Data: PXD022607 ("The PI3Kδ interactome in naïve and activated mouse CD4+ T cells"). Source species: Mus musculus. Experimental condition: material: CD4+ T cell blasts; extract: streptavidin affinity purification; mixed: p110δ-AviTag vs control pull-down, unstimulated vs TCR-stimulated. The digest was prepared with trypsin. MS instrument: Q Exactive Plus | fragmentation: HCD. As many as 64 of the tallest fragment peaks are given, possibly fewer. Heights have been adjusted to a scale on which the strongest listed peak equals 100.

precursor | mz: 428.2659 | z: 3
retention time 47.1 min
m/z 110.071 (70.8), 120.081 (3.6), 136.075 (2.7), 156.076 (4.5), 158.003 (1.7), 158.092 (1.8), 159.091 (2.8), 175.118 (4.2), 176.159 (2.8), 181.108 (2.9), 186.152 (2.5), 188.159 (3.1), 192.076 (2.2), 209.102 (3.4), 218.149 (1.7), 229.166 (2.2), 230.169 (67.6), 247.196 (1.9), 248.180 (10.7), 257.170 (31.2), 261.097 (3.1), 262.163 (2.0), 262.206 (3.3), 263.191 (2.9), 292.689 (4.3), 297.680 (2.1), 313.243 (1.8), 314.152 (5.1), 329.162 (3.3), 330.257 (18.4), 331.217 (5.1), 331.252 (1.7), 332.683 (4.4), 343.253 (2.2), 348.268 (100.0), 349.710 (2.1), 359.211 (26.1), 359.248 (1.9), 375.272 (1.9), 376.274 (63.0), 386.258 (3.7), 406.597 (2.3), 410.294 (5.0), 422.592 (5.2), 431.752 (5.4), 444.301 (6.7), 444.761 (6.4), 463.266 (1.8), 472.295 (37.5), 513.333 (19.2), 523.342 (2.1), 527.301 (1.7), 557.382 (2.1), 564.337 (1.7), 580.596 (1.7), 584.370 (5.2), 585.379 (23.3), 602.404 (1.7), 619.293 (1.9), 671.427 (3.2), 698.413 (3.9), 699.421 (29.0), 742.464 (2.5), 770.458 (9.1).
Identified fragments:
  376.27 y(1)
  513.33 y(2)
  257.17 y(2)(2+)
  584.37 y(3)
  292.69 y(3)(2+)
  698.41 y(4)
  349.71 y(4)(2+)
  359.21 b(1)
  472.30 b(2)
  585.38 b(3)
  699.42 b(4)
  770.46 b(5)
  359.25 y(1)-NH3
  331.22 a(1)
  444.30 a(2)
  557.38 a(3)
  671.43 a(4)
  742.46 a(5)
  422.59 prec-NH3(3+)
  181.11 int AH-CO
  209.10 int AH
  110.07 imm H
  230.17 tag ion
Rank 1: (tmt)-ELLNAHK(tmt)
Probability correct: 0.99
Not ruled out: none in contention
Modified residues: a TMT 6/10/11-plex tag on the N-terminus and a TMT 6/10/11-plex tag on K7
Formula: C52[13C]8H101N13[15N]2O15
Mass error: -4.0 ppm
Share of listed intensity explained: 64%
Species: Mus musculus
Measured neutral mass: 1281.776 Da